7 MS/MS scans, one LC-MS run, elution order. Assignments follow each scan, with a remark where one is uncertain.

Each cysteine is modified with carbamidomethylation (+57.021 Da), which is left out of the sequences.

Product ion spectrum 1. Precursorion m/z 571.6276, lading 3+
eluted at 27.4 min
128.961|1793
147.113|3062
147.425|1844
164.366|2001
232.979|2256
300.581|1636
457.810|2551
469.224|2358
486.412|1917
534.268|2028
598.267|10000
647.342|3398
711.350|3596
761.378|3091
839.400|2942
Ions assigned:
  147.11 y1
  647.34 y7
  761.38 y8
  469.22 b4
  598.27 b5
  711.35 b6
  839.40 b7
  534.27 b5-CH4SO
Sequence: AHLM[+15.9949]EIQINGGSIADK [high, 90%]

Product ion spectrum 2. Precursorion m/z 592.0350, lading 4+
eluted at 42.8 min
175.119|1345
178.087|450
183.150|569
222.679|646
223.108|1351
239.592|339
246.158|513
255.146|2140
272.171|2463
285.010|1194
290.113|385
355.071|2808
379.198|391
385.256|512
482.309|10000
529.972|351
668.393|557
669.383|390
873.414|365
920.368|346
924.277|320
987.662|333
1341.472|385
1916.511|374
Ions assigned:
  175.12 y1
  272.17 y2
  385.26 y3
  482.31 y4
  668.39 y5
  920.37 b8
  255.15 y2-NH3
  290.11 b3-H2O
  223.11 a2
Sequence: YSGVCHTDLHALNNDWPLPR [high, 90%]

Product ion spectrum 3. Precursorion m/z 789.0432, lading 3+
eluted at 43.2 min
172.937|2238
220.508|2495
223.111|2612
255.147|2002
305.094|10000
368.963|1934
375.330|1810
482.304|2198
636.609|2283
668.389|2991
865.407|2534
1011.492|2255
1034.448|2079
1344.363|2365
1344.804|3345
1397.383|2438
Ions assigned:
  482.30 y4
  668.39 y5
  1011.49 y8
  255.15 y2-NH3
  223.11 a2
Sequence: YSGVCHTDLHALNNDWPLPR [low, 60%]

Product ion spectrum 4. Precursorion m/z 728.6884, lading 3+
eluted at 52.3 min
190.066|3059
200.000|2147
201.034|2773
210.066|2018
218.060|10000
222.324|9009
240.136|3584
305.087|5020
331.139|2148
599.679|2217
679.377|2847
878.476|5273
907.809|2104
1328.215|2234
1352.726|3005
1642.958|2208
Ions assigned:
  679.38 y5
  878.48 y7
  218.06 b2
  331.14 b3
  190.07 a2
Sequence: GCLM[+15.9949]GGIHGM[+15.9949]FLAQYEVLR [low, 60%]

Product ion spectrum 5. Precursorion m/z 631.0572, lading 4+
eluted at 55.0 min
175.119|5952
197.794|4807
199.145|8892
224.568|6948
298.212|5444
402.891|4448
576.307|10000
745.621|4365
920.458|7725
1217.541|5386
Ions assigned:
  175.12 y1
  576.31 y6
  920.46 y9
  1217.54 y11
  199.15 b2
  298.21 b3
Sequence: VVVAIGDFM[+15.9949]NIECHACIGGTSVR [high, 90%]

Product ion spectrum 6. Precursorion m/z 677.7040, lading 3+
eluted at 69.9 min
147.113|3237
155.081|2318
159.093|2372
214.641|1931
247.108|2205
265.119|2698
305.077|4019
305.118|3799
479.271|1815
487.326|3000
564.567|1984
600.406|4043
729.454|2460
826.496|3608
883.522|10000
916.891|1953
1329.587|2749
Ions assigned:
  147.11 y1
  487.33 y5
  600.41 y6
  729.45 y7
  826.50 y8
  883.52 y9
  265.12 b2
  247.11 b2-H2O
  155.08 internal-GP
Sequence: YTVSLIEGDGIGPEIAVAVK [high, 90%]

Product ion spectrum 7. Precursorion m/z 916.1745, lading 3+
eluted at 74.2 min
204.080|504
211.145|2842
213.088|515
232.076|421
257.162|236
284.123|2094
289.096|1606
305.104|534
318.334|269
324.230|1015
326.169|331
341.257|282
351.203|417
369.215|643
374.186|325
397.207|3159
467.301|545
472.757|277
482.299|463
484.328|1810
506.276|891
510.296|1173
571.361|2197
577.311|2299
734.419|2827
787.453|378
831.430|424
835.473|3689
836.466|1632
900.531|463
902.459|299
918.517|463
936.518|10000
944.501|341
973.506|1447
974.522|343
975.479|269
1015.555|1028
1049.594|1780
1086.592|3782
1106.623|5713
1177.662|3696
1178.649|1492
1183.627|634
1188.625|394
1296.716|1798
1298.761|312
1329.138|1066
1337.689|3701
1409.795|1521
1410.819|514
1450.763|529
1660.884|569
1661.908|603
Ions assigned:
  484.33 y4
  571.36 y5
  734.42 y6
  835.47 y7
  936.52 y8
  1049.59 y9
  1106.62 y10
  1177.66 y11
  1337.69 y12
  1450.76 y13
  1660.88 y15
  211.15 b2
  326.17 b3
  397.21 b4
  510.30 b5
  831.43 b8
  944.50 b9
  472.76 b9^2
  1015.56 b10
  1086.59 b11
  1183.63 b12
  1296.72 b13
  1409.80 b14
  257.16 y2-NH3
  467.30 y4-NH3
  918.52 y8-H2O
  369.22 a4
  482.30 a5
  204.08 internal-CA-CO
  213.09 internal-PD
  232.08 internal-CA
  284.12 internal-PDA
  289.10 internal-CAG
  324.23 internal-PLL
  577.31 internal-PSHLAA
Sequence: IPDAIPSHLAAPLLCAGITTYSPLVR [very high, 99%]

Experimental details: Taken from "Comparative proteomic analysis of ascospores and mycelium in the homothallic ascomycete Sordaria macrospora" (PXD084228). This one is from Sordaria macrospora. Conditions of this sample: genotype: wild type; medium: SWG medium. The digesting enzyme was trypsin. Acquisition: HCD on Q Exactive HF.